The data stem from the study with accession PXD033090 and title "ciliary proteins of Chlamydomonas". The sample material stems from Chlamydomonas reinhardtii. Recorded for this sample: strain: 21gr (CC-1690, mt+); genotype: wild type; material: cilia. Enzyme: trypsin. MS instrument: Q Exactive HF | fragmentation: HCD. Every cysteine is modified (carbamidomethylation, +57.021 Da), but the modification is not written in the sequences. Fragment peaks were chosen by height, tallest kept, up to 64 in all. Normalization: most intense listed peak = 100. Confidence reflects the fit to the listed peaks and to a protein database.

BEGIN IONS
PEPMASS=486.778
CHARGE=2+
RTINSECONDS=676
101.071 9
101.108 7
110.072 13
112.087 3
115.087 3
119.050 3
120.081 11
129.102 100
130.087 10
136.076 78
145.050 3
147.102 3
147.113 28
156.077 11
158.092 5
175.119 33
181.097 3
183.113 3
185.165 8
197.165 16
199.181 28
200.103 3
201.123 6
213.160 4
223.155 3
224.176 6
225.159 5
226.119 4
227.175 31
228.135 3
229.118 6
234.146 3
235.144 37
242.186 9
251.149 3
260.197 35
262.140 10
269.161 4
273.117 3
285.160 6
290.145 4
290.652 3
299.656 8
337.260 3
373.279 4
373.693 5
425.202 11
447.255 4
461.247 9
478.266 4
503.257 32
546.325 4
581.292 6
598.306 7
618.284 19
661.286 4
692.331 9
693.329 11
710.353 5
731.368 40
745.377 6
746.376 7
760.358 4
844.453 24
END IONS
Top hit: KLLDGGVDR
Confidence in the match: 0.99
Other possibilities: none
Modifications: none | Elemental formula: C41H73N13O14 | Monoisotopic mass: 971.5400 Da | Share of listed intensity explained: 25% | Cleavages seen: 6 of 8 | From protein: Dynein axonemal heavy chain 7 (CHLRE_05g244250v5, A0A2K3DSC5) | Measured neutral mass: 971.541 Da
What each peak is: y1 at 175.119, y2 at 290.145, y5 at 503.257, y6 at 618.284, y7 at 731.368, y8 at 844.453, b2 at 242.186, y1-NH3 at 158.092, y2-NH3 at 273.117, b2-H2O at 224.176, b2-NH3 at 225.159, b3-H2O at 337.260, a1 at 101.108, precursor-NH3++ at 478.266, immonium R-NH3 at 112.087